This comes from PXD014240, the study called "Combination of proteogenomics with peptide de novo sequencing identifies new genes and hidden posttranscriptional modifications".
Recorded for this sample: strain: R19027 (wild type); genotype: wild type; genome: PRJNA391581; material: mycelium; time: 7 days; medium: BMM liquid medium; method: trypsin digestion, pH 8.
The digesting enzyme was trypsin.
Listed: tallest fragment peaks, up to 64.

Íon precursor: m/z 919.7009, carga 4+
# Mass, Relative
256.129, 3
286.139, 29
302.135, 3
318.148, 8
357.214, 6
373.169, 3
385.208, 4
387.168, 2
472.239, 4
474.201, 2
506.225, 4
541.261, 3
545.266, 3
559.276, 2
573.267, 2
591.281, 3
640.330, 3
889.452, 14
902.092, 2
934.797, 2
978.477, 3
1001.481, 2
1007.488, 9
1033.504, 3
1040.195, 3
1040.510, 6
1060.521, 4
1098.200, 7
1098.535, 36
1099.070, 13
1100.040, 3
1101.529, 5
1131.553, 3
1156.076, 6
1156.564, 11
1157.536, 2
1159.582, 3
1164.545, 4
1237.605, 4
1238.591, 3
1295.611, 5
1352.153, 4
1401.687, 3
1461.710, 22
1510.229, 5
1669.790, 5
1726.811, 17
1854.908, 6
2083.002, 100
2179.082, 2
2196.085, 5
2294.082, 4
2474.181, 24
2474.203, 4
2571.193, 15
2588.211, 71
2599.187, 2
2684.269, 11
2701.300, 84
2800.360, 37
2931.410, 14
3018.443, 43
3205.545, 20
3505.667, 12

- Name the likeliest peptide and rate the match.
  GIDVSSVSMVINYDIPMKGPGEREPDAETYLHR - 0.99

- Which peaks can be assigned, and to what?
  b_3 286.139
internal DVS 302.135
internal VSM 318.148
a_4 357.214
b_4 385.208
b_5 472.239
internal INYD 506.225
b_6-18 541.261
b_6 559.276
b_7-18 640.330
y_7 889.452
y_9 1101.529
y_14 1669.790
y_15 1726.811
y_16 1854.908
y_18 2083.002
y_19 2196.085
y_20-17 2294.082
y_21 2474.181
y_22-17 2571.193
y_22 2588.211
y_23-17 2684.269
y_23 2701.300
y_24 2800.360
y_25 2931.410
y_26 3018.443
y_31 3505.667